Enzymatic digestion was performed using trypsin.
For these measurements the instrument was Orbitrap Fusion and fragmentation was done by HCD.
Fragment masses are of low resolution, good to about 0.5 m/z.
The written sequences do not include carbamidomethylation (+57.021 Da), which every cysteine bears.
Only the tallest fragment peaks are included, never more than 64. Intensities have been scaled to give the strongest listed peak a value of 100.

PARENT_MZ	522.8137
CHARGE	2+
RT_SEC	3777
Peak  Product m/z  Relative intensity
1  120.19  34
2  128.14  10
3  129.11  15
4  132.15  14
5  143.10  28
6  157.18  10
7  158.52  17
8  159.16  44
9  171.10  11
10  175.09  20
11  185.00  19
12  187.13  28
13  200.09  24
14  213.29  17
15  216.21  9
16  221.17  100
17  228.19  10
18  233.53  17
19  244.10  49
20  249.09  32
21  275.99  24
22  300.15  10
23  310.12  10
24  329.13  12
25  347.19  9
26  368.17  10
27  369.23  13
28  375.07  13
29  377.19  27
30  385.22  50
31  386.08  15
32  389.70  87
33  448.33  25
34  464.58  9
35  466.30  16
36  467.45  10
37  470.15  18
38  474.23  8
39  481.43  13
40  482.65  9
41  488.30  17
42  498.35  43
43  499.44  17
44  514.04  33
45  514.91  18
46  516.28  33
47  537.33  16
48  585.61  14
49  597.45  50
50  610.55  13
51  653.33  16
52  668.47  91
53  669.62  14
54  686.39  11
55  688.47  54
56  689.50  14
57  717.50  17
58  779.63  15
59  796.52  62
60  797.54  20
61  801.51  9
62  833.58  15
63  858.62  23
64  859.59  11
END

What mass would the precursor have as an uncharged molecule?
Mass (neutral) 1043.613 Da, computed as (m/z − 1.00728) × 2.

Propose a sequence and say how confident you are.
TFQAVLPLR
Conf.: confident

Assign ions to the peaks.
y1	175.09
y3	385.22
y4	498.35
y5	597.45
y6	668.47
y7	796.52
b2	249.09
b3	377.19
b4	448.33
a2	221.17
precursor-H2O 2+	514.04
immonium F	120.19
y3 M+1	386.08
y4 M+1	499.44
y6 M+1	669.62
y7 M+1	797.54

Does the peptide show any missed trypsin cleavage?
No missed sites.

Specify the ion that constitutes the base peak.
The m/z 221.17 peak is a2, meaning the first 2 residues (TF), charge 1+, minus CO.